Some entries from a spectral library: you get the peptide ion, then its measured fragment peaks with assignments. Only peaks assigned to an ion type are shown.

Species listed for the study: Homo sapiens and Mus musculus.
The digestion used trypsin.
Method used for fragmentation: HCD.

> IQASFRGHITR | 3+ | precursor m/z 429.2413
110.07 6 immonium H
120.08 9 immonium F
175.12 19 y1
225.12 7 b2-NH3
242.15 9 b2
251.15 3 internal HI
259.14 3 y2-NH3
276.17 4 y2
389.25 3 y3
443.75 3 y7^2+
478.76 3 y8-NH3^2+
487.27 13 y8^2+
513.78 5 y9-H2O^2+
514.28 9 y9-NH3^2+
522.79 100 y9^2+
577.81 7 y10-H2O^2+
578.31 37 y10-NH3^2+
583.33 7 y5
586.82 70 y10^2+
Certainty: 0.99

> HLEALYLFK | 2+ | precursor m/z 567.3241
110.07 100 immonium H
120.08 75 immonium F
129.10 51 y1-H2O
130.09 30 y1-NH3
136.08 40 immonium Y
147.11 47 y1
201.09 6 internal EA
223.16 43 a2
251.15 43 b2
276.17 5 y2-H2O
294.18 32 y2
314.17 9 internal LEA
407.26 7 y3
451.23 10 b4
477.23 9 internal EALY
564.31 22 b5
699.38 9 a6
727.38 51 b6
754.45 8 y6
840.46 25 b7
883.49 30 y7
996.58 24 y8
Certainty: 0.90

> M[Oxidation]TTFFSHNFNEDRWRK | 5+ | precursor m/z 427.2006
110.07 16 immonium H
120.08 100 immonium F
129.10 11 y1-H2O
147.11 8 y1
185.09 6 b2-CH4SO
225.10 8 internal SH
249.09 14 b2
323.20 5 y4^2+
380.72 8 y5^2+
467.89 12 y10^3+
496.91 19 y11^3+
545.93 9 y12^3+
546.26 10 y12^3+ 13C
624.30 7 y9-NH3^2+
632.81 13 y9^2+
701.35 5 y10^2+
744.86 7 y11^2+
Certainty: 0.99